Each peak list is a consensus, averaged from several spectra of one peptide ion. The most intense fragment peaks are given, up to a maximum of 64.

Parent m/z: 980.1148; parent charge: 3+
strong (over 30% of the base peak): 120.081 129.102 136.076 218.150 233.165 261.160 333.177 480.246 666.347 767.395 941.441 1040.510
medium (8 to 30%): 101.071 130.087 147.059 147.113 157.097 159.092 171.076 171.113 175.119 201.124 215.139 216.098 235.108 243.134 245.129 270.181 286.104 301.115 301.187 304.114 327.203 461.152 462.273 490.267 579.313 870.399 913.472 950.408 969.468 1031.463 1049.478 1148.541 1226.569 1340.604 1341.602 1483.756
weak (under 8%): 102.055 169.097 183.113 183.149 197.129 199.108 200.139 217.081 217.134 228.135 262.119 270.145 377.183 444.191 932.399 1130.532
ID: GVLGYTEDDVVSTDFNGEVC[Propionamide]TSVFDAK
Estimated probability: 99%
Other possibilities: none
Elemental formula: C127H192N30O48S; Calculated monoisotopic mass: 2937.3226 Da; Matched intensity: 71%; Cleavages seen: 18 of 26; From protein: Glyceraldehyde-3-phosphate dehydrogenase A (gapA, P0A9B2); Organism: Escherichia coli; Order not shown by the fragments: G1-V2, T6-D9, S12-F15, G17-E18
Fragment matches: {"immonium F": 120.081, "y8": 941.441, "y4": 480.246, "y2": 218.150, "y9": 1040.510, "a2": 129.102, "y7": 767.395, "immonium Y": 136.076, "y6": 666.347, "y3": 333.177, "y1": 147.113, "y11": 1226.569, "b10": 1049.478, "b2": 157.097, "y5": 579.313, "int(STD-18)": 286.104, "a5": 462.273, "y1-17": 130.087, "int(STD)": 304.114, "b9": 950.408, "b10-18": 1031.463, "y12 13C": 1341.602, "y2-17": 201.124, "b4": 327.203, "b11": 1148.541, "b5": 490.267, "y12": 1340.604, "int(TEDD)": 461.152, "int(LG)": 171.113, "b3": 270.181, "int(NGE)": 301.115, "y2-18": 200.139, "int(FN)": 262.119, "b11-18": 1130.532, "immonium E": 102.055, "int(TD)": 217.081, "b9-18": 932.399}

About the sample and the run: The sample material stems from Escherichia coli. Fragment ions were generated by HCD.